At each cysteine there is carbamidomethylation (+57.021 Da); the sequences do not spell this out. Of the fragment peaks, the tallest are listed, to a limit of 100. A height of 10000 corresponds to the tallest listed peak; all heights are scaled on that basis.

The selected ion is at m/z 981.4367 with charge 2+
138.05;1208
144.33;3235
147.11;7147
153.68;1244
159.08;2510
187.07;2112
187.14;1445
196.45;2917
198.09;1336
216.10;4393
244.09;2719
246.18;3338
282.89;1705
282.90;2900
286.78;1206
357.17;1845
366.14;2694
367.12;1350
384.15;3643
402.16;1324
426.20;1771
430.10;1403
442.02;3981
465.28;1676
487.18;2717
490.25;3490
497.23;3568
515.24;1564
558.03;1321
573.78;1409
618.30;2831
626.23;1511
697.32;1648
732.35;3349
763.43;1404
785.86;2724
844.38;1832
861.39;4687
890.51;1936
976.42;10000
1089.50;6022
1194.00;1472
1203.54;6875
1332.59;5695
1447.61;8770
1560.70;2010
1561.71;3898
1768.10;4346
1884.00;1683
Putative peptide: GEGGTLDENLDENQDEVK
ID confidence: 99%
Modifications: none | Formula: C78H124N22O37 | Mass error: +4.6 ppm | Share of listed intensity explained: 62% | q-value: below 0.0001 | Taxon: Sparus aurata
What each peak is:
147.11,y1
159.08,a2
187.07,b2
216.10,a3
244.09,b3
246.18,y2
357.17,internal ENL
384.15,b5-H2O
402.16,b5
487.18,internal DENQ
490.25,y4
497.23,b6-H2O
515.24,b6
618.30,y5
732.35,y6
861.39,y7
976.42,y8
1089.50,y9
1203.54,y10
1332.59,y11
1447.61,y12
1560.70,y13

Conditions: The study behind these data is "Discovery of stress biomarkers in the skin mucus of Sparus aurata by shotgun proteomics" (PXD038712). Sampled organism(s): Sparus aurata. Sample details: material: skin mucus; treatment: hypoxia. The protease here was trypsin. Acquisition was done on Q Exactive.